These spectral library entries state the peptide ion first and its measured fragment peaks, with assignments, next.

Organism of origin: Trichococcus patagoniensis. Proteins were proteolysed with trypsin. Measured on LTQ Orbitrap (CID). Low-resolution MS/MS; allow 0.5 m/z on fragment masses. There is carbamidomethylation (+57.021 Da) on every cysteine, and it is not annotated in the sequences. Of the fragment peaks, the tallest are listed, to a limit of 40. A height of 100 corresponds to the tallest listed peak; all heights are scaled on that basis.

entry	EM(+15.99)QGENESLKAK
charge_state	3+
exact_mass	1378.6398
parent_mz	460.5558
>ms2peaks
1. [258.9] 20
2. [273.6] 3
3. [349.6] 7
4. [386.8] 24
5. [395.2] 22 (y(7)++)
6. [395.9] 3
7. [399.5] 3
8. [402.1] 6
9. [408.5] 5
10. [424.6] 4
11. [427.6] 5
12. [428.6] 4
13. [433.2] 24
14. [437.2] 3
15. [439.2] 5
16. [441.9] 3
17. [442.9] 7
18. [444.0] 4
19. [446.9] 4
20. [448.7] 100
21. [449.3] 5
22. [450.9] 8 (y(8)-H2O++)
23. [451.6] 8
24. [452.4] 3
25. [453.9] 3
26. [488.2] 74 (y(9)++)
27. [488.9] 9
28. [494.6] 3
29. [506.9] 3
30. [522.5] 3
31. [543.6] 29
32. [544.3] 12
33. [545.1] 3
34. [545.9] 6
35. [552.3] 53 (y(10)++)
36. [553.0] 11
37. [571.6] 3
38. [584.6] 3
39. [625.5] 3
40. [675.1] 3
Confidence in the match: near certain, 99%

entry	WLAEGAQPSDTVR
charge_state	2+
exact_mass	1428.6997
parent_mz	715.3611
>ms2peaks
1. [255.2] 11
2. [371.0] 6 (b(3)+)
3. [436.9] 6
4. [495.4] 7
5. [500.1] 14 (b(4)+)
6. [509.8] 6
7. [539.0] 9 (b(5)-H2O+)
8. [543.4] 12
9. [556.8] 14
10. [565.7] 5 (y(11)++)
11. [600.4] 8
12. [610.1] 9 (b(6)-H2O+)
13. [626.1] 6
14. [628.0] 10 (b(6)+)
15. [635.4] 6
16. [658.1] 8
17. [666.8] 5
18. [674.4] 100 (y(6)+)
19. [687.2] 6
20. [696.4] 6
21. [697.4] 35
22. [698.5] 9
23. [706.1] 22 (precursor-H2O++)
24. [728.0] 8
25. [738.4] 13 (b(7)-H2O+)
26. [739.3] 6
27. [756.0] 33 (b(7)+)
28. [756.6] 7
29. [802.4] 25 (y(7)+)
30. [852.4] 8
31. [873.2] 6 (y(8)+)
32. [930.4] 20 (y(9)+)
33. [935.2] 5
34. [940.6] 6
35. [1055.4] 7 (b(10)+)
36. [1059.4] 11 (y(10)+)
37. [1130.4] 43 (y(11)+)
38. [1167.2] 11
39. [1170.3] 9
40. [1255.2] 15
Confidence in the match: near certain, 99%